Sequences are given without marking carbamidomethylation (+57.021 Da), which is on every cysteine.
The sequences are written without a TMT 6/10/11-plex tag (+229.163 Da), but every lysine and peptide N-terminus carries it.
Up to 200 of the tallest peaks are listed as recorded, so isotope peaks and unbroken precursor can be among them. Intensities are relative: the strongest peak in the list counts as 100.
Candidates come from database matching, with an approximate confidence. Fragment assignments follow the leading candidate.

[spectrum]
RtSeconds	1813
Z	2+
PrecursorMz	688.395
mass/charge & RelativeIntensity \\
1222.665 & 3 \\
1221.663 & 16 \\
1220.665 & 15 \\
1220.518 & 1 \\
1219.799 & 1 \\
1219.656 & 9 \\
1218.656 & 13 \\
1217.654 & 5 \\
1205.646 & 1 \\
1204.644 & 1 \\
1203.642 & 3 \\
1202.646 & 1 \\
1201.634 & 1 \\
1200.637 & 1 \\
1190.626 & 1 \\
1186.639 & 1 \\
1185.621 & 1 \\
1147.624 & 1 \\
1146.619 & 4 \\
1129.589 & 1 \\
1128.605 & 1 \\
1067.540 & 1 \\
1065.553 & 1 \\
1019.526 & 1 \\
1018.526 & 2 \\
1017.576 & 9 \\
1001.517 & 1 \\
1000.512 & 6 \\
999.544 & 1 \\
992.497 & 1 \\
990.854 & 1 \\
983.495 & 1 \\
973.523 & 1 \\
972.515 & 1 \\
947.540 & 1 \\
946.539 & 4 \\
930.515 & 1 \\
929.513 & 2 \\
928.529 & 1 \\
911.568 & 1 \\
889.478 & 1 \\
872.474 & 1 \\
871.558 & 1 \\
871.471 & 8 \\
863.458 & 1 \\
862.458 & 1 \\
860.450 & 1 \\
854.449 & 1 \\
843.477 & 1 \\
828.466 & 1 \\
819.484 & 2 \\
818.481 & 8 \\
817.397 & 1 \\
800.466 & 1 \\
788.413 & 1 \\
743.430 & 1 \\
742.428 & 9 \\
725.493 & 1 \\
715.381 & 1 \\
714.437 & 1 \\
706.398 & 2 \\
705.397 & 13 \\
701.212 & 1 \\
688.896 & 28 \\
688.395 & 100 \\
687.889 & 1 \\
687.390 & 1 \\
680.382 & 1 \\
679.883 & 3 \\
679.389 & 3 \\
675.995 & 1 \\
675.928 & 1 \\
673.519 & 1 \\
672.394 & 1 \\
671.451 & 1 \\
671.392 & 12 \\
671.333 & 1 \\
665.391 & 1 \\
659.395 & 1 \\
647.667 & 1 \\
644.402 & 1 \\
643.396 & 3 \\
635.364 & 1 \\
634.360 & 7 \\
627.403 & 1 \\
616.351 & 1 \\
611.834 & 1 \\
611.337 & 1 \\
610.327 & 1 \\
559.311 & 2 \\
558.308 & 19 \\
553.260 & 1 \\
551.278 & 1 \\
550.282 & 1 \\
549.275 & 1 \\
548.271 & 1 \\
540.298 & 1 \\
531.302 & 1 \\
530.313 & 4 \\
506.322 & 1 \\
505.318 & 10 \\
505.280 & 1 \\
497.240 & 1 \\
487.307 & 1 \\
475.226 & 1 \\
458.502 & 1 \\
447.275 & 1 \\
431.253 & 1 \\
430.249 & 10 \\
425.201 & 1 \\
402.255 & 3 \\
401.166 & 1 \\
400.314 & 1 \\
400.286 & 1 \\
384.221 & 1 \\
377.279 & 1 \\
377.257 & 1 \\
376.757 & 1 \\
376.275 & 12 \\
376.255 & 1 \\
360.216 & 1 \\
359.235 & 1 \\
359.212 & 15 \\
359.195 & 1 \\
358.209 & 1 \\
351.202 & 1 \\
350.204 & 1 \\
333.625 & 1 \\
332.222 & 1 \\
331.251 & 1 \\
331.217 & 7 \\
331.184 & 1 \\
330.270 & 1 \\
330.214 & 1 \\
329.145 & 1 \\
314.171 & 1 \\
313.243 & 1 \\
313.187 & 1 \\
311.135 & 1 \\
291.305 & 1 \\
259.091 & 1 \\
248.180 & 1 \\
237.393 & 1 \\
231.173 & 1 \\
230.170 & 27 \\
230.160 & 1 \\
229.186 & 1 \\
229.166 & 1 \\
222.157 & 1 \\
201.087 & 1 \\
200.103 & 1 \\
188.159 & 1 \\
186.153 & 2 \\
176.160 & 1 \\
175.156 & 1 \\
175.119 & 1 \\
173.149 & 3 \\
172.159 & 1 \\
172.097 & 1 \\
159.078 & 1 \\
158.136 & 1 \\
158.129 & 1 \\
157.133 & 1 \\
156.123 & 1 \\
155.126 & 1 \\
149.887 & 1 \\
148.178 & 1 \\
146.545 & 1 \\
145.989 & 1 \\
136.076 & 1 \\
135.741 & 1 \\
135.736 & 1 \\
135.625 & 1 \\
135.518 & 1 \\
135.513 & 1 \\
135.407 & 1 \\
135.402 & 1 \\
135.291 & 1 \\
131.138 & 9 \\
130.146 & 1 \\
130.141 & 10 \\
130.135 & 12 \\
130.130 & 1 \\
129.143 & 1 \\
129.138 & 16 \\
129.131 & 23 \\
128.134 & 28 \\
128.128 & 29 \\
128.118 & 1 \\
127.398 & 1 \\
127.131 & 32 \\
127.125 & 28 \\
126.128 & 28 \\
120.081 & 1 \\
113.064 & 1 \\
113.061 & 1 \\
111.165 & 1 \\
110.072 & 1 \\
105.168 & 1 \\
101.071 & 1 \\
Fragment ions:
101.071 Imm-Q
126.128 reporter
127.125 reporter
127.131 reporter
128.128 reporter
128.134 reporter
129.131 reporter
129.138 reporter
129.143 reporter
130.130 reporter
130.135 reporter
130.141 reporter
130.146 reporter
131.138 reporter
200.103 internal AQ
201.087 internal AE
230.170 tag ion
231.173 tag ion iso1
259.091 internal EE
313.187 internal AQL
314.171 internal LAE
331.217 a1
332.222 a1 iso1
359.212 b1
360.216 b1 iso1
376.275 y1
377.279 y1 iso1
384.221 internal AQLA
402.255 a2
430.249 b2
431.253 b2 iso1
487.307 y2-H2O
505.318 y2
506.322 y2 iso1
530.313 a3
540.298 b3-H2O
558.308 b3
559.311 b3 iso1
616.351 y3-H2O
634.360 y3
635.364 y3 iso1
643.396 a4
644.402 a4 iso1
671.392 b4
672.394 b4 iso1
679.389 parent-H2O^2
687.390 y4-H2O
688.395 parent^2
688.896 parent^2 iso1
705.397 y4
706.398 y4 iso1
714.437 a5
742.428 b5
743.430 b5 iso1
800.466 y5-H2O
818.481 y5
819.484 y5 iso1
843.477 a6
854.449 b6-NH3
871.471 b6
872.474 b6 iso1
928.529 y6-H2O
929.513 y6-NH3
930.515 y6-NH3 iso1
946.539 y6
947.540 y6 iso1
972.515 a7
973.523 a7 iso1
983.495 b7-NH3
1000.512 b7
1001.517 b7 iso1
1017.576 y7
Putative peptide: EAQLAEEK
Probability: 99%
Close rivals: none found
Formula: C54[13C]8H104N12[15N]2O20 | Intensity explained: 83% | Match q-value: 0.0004 | Protein match: Bicaudal D homolog 2 (Drosophila) (Bicd2, Q496Z1) | Location: 466-473 | Measured neutral mass: 1374.775 Da | Residues whose order the peaks leave open: none

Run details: Material from Rattus norvegicus was analysed. Protease used: trypsin. The spectra come from Q Exactive, and fragmentation was by HCD.